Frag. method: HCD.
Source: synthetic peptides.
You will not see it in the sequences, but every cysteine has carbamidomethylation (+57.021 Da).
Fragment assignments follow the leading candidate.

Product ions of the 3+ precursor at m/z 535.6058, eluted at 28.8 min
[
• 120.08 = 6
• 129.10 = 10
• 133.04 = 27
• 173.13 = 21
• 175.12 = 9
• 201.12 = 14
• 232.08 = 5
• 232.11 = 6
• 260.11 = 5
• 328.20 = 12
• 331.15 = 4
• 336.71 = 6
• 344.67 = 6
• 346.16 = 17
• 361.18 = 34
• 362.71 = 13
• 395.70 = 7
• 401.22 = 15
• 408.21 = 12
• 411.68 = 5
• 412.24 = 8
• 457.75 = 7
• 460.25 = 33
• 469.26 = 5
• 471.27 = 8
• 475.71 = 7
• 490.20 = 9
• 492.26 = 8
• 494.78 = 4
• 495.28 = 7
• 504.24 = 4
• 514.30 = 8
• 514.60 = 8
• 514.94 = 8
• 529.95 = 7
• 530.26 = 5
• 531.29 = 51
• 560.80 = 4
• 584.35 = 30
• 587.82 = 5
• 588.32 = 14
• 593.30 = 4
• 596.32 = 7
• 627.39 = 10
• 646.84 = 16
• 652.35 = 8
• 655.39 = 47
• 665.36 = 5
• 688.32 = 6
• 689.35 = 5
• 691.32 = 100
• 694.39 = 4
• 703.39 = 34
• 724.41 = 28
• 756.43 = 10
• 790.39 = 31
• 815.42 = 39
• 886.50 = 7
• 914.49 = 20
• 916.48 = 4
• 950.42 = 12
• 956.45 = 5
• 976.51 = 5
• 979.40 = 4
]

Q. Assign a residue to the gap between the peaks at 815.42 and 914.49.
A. Measured gap 99.07 versus residue mass 99.07: a match to valine (V).

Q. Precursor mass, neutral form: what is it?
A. 1603.796 Da = 3 × (m/z − 1.00728).

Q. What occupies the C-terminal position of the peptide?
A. R, that is, arginine.

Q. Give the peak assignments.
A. 175.12 is y1 +R; 361.18 is y3 +GE; 460.25 is y4 +V; 531.29 is y5 +A; 691.32 is y6 +C; 346.16 is y6++; 790.39 is y7 +V; 395.70 is y7++; 950.42 is y8 +C; 475.71 is y8++; 471.27 is b4; 584.35 is b5 +L; 655.39 is b6 +A; 328.20 is b6++; 815.42 is b7 +C; 408.21 is b7++; 914.49 is b8 +V; 457.75 is b8++; 173.13 is SL-CO internal; 201.12 is SL internal; 232.08 is AC internal; 232.11 is CV-CO internal; 260.11 is CV internal; 331.15 is ACV internal; 133.04 is Imm-C(cam)

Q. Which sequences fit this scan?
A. {"RQVSLACVCAVGER": "99%"}

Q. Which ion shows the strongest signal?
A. At m/z 691.32: y6, corresponding to the last 6 residues (CAVGER), charge 1+.

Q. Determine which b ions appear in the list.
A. b4, b5, b6, b7 and b8.

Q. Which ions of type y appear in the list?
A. y1, y3, y4, y5, y6, y7 and y8.